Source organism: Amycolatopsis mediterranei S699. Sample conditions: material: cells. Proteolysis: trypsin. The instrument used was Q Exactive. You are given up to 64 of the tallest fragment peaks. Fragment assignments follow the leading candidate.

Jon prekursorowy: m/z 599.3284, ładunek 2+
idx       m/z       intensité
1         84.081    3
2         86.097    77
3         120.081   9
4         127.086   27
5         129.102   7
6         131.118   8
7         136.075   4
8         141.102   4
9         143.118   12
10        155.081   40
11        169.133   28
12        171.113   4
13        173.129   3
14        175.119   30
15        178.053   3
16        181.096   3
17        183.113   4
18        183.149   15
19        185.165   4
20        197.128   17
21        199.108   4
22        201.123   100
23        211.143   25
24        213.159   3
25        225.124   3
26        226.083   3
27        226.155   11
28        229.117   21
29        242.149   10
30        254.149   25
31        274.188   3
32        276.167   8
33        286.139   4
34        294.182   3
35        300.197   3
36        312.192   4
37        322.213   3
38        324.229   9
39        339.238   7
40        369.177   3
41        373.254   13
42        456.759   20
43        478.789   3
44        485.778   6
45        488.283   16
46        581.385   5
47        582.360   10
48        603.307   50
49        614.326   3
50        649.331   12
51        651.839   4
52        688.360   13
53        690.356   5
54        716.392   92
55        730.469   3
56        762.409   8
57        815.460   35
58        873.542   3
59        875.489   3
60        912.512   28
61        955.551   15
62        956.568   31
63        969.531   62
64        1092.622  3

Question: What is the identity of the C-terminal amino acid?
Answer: R, that is, arginine.

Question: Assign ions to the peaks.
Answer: y1+ = 175.119, y2+ = 274.188, y3+ = 373.254, y4+ = 488.283, y5+ = 603.307, y6+ = 716.392, y7+ = 815.460, y8+ = 912.512, y8++ = 456.759, y9+ = 969.531, b2+ = 229.117, b3+ = 286.139, a2+ = 201.123, int. GP-CO = 127.086, int. IG-CO = 143.118, int. GP = 155.081, int. PV-CO = 169.133, int. IG = 171.113, int. VL-CO = 185.165, int. PV = 197.128, int. VL = 213.159, int. GPV = 254.149, imm. L/I = 86.097

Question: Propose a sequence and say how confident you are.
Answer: DIGPVLDDVVR, 99%

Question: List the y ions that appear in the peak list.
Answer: y1, y2, y3, y4, y5, y6, y7, y8 and y9.

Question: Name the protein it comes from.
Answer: Ribonuclease J (rnj, A0A9R0UBD9), residues 202 to 212.